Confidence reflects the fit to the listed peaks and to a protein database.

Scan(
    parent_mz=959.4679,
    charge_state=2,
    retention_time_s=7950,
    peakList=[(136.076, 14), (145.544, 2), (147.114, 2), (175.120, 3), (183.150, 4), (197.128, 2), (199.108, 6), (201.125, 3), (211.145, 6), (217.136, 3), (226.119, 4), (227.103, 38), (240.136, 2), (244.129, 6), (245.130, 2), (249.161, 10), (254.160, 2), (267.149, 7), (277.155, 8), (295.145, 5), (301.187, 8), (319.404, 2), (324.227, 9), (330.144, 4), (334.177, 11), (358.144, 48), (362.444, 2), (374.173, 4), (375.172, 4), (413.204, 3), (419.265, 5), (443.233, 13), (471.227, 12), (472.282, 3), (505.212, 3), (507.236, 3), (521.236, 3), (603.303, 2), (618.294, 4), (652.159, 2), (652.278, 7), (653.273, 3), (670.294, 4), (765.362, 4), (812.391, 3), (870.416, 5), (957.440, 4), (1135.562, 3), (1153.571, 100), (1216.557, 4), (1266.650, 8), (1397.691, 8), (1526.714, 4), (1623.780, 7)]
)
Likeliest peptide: FFPEMIPVSSIYMNSR 0.99
Mods: none
Precursor error: +2.5 ppm
Explained intensity: 78%
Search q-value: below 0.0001
Protein: Cholesterol transporter ABCA5 (Abca5, Q8K448)
Taxon: Mus musculus
Precursor neutral mass: 1916.921 Da
Residues the ladder does not order: P7-V8, M13-S15
Marked peaks: 175.120 [y1], 507.236 [y4], 670.294 [y5], 870.416 [y7], 957.440 [y8], 1153.571 [y10], 1266.650 [y11], 1397.691 [y12], 1526.714 [y13], 1623.780 [y14], 812.391 [y14(2+)], 295.145 [b2], 521.236 [b4], 652.278 [b5], 765.362 [b6], 1135.562 [b10], 653.273 [y5-NH3], 267.149 [a2], 183.150 [int. IP-CO], 197.128 [int. PV], 199.108 [int. PE-CO], 201.125 [int. SI], 211.145 [int. IP], 227.103 [int. PE], 245.130 [int. FP], 249.161 [int. IY-CO], 277.155 [int. IY], 358.144 [int. PEM], 374.173 [int. FPE], 471.227 [int. PEMI], 505.212 [int. FPEM], 136.076 [immonium Y]

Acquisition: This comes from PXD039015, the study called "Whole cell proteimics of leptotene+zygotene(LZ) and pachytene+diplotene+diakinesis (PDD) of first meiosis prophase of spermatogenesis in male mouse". This one is from Mus musculus. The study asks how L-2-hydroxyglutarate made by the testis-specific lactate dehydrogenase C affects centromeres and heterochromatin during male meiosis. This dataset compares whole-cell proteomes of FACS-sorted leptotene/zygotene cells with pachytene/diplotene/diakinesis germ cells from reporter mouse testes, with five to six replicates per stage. Digestion was done with trypsin. Tandem mass spectra were obtained on Q Exactive Plus by means of HCD fragmentation.